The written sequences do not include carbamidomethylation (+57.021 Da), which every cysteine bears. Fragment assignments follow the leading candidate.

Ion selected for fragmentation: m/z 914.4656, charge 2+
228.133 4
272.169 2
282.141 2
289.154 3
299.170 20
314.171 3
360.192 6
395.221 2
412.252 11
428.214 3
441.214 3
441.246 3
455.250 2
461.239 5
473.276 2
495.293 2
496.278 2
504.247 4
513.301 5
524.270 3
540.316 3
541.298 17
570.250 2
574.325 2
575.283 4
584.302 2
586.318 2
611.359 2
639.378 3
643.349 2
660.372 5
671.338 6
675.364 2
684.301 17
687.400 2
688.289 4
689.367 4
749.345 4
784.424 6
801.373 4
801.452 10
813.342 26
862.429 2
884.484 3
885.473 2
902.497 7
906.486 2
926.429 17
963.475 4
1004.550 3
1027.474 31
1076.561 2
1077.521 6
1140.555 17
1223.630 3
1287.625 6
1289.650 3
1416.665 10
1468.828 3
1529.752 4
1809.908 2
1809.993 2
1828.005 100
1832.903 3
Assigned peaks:
y3	441.21
y4	570.25
y5	684.30
y6	813.34
y7	926.43
y8	1027.47
y9	1140.56
y10	1287.63
y11	1416.67
y12	1529.75
b2	228.13
b3	299.17
b4	412.25
b5	541.30
b7	801.45
b8	902.50
y6-CH4SO	749.35
y7-CH4SO	862.43
y8-CH4SO	963.48
y9-CH4SO	1076.56
y10-CH4SO	1223.63
b3-NH3	282.14
b5-NH3	524.27
b6-NH3	671.34
b7-NH3	784.42
b8-H2O	884.48
b8-NH3	885.47
a5	513.30
int(AIE)	314.17
int(AIEF)	461.24
Peptide candidates:
1. NIAIEFLTLENEM[Oxidation]FK (prob. 99%)
Modifications: oxidation on M13; Bonds covered: 11 of 14; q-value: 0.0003; Protein match: Structural maintenance of chromosomes protein 4 (Smc4, Q8CG47); Location: 301-315; Precursor neutral mass: 1826.917 Da; Order not fixed by the main ion series: N1-I2, M13-K15

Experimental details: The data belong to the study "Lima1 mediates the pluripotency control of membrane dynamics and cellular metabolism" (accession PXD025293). The sample was prepared from Mus musculus. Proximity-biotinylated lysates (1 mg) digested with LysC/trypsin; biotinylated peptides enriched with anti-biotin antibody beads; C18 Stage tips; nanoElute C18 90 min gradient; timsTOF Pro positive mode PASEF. Conditions of this sample: treatment: proximity-dependent biotinylation of Lima1 interactors; extract: anti-biotin antibody enrichment of biotinylated peptides. Proteolytic enzyme: trypsin. Mass spectrometer used: timsTOF Pro. Charge deconvolution was applied to those fragments whose charge was readable.